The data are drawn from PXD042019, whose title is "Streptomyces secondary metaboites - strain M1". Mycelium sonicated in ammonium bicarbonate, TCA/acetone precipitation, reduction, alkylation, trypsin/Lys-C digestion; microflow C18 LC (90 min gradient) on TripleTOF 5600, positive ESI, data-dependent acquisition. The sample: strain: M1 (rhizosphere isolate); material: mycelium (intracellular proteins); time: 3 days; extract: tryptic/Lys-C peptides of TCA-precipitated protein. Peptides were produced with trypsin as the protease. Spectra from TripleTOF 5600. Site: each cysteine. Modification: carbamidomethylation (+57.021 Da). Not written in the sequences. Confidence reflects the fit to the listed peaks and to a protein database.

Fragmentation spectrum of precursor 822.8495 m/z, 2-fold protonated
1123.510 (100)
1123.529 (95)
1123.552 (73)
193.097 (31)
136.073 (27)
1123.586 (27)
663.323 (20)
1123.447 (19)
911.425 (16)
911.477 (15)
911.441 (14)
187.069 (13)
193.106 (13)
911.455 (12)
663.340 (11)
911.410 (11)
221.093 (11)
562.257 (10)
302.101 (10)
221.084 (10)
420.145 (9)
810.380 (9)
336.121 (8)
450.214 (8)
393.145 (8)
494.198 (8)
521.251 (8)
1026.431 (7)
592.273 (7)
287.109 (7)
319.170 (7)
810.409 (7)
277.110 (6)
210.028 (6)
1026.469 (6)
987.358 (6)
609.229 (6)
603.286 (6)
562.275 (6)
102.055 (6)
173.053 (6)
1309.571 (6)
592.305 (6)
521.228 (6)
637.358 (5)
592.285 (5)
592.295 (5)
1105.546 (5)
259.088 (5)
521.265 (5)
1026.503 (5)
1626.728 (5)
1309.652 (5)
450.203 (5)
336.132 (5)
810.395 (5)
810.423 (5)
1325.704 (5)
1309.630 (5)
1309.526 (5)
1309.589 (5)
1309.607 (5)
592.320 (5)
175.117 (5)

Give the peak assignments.
102.06 Imm-E, 136.07 Imm-Y, 175.12 y1, 193.10 a2, 221.09 b2, 302.10 int(DGE), 319.17 y3, 336.12 b3, 393.15 b4, 450.21 y4, 521.25 y5, 562.26 y11(2+), 592.29 y6, 663.32 y7, 810.40 y8, 911.44 y9, 1026.47 y10, 1123.53 y11, 1309.59 y13

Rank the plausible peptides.
GYDGEPDTFAAAMGSR
P(correct): 99%